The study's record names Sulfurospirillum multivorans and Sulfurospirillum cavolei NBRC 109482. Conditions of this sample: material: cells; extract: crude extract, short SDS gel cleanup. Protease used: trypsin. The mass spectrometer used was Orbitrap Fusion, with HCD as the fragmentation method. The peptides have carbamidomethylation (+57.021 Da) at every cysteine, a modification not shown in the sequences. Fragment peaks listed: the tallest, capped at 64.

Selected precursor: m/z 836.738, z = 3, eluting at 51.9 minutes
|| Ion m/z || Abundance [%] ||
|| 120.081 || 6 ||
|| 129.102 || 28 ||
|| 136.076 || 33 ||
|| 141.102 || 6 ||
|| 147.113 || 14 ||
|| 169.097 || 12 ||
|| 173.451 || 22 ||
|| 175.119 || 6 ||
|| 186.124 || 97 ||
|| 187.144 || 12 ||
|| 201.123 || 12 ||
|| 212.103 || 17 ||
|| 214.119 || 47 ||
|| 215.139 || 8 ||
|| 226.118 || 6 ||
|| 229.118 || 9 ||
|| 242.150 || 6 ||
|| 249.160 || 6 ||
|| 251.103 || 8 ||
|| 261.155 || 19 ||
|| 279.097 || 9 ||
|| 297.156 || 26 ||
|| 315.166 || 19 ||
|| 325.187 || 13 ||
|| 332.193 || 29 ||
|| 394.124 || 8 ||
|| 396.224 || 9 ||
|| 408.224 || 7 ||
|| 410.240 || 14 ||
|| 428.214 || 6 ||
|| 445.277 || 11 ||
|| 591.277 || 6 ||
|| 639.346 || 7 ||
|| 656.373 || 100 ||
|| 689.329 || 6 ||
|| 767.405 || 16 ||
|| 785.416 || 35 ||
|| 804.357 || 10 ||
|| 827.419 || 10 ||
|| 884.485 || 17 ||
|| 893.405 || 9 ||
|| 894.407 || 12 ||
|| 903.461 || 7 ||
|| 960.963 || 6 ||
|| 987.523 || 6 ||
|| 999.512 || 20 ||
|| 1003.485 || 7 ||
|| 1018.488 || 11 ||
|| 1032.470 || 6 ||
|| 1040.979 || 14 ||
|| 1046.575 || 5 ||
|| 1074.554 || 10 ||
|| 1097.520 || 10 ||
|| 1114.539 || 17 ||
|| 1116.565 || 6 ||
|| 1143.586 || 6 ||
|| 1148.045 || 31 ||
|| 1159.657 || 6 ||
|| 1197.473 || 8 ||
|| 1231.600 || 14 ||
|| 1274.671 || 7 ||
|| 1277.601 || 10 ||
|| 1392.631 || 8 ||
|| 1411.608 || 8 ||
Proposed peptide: NVTLCGTKELDYDDVEPNIANK, almost certain, 99%
Modified residues: only the fixed ones; Chemical formula: C106H170N28O40S; Bond coverage: 16 of 21; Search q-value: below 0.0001; Protein match: Outer membrane protein assembly factor BamA (SMUL_0310, A0AA86E1C2); Location: 172-193; Taxon: Sulfurospirillum multivorans; Precursor neutral mass: 2507.192 Da; Order taken from the database: N1-V2, G6-E9, P17-N18
What each peak is: 129.102 [y1-H2O], 136.076 [imm. Y], 147.113 [y1], 186.124 [a2], 187.144 [int TL-CO], 201.123 [int VT], 212.103 [int PN], 214.119 [b2], 215.139 [int TL], 229.118 [int LD], 251.103 [int DY-CO], 261.155 [y2], 279.097 [int DY], 297.156 [b3-H2O], 315.166 [b3], 325.187 [int PNI], 332.193 [y3], 394.124 [int DYD], 396.224 [int PNIA], 410.240 [b4-H2O], 445.277 [y4], 639.346 [y6-NH3], 656.373 [y6], 767.405 [y7-H2O], 785.416 [y7], 884.485 [y8], 960.963 [y17²⁺], 999.512 [y9], 1003.485 [b9], 1032.470 [b18²⁺], 1040.979 [y18²⁺], 1097.520 [y19²⁺], 1114.539 [y10], 1116.565 [b10], 1148.045 [y20²⁺], 1231.600 [b11], 1277.601 [y11], 1392.631 [y12]